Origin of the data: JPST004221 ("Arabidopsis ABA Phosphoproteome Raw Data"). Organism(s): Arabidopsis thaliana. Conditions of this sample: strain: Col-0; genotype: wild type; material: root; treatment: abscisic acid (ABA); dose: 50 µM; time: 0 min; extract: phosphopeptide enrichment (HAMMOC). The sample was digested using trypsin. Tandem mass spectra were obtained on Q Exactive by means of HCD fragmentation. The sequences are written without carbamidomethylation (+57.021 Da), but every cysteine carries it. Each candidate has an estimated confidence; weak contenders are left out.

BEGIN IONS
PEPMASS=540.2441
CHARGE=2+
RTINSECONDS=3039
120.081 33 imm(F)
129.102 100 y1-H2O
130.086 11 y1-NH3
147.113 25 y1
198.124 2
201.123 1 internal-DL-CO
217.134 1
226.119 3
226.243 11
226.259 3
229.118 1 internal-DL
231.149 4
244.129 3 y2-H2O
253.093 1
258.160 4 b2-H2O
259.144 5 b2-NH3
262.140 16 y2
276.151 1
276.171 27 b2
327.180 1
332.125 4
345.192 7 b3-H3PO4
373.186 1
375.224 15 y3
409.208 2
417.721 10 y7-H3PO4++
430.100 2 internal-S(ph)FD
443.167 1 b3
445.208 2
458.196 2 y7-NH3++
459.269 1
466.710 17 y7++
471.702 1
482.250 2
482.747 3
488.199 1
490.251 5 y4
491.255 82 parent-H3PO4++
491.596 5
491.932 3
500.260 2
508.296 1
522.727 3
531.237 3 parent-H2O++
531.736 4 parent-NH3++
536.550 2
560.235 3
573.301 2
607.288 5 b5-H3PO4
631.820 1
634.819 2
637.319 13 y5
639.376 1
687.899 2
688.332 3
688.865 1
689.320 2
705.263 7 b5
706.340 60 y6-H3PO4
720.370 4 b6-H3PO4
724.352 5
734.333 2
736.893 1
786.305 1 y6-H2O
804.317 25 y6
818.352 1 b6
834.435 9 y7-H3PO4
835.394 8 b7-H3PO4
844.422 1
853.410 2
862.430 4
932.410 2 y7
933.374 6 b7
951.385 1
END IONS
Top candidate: FKS(ph)FDLDK
Confidence: very strong, 99%
PTMs: phosphorylation on S3; Formula: C47H71N10O17P; Precursor mass error: +0.0 ppm; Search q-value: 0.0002; Precursor neutral mass: 1078.474 Da; Residues whose order the peaks leave open: none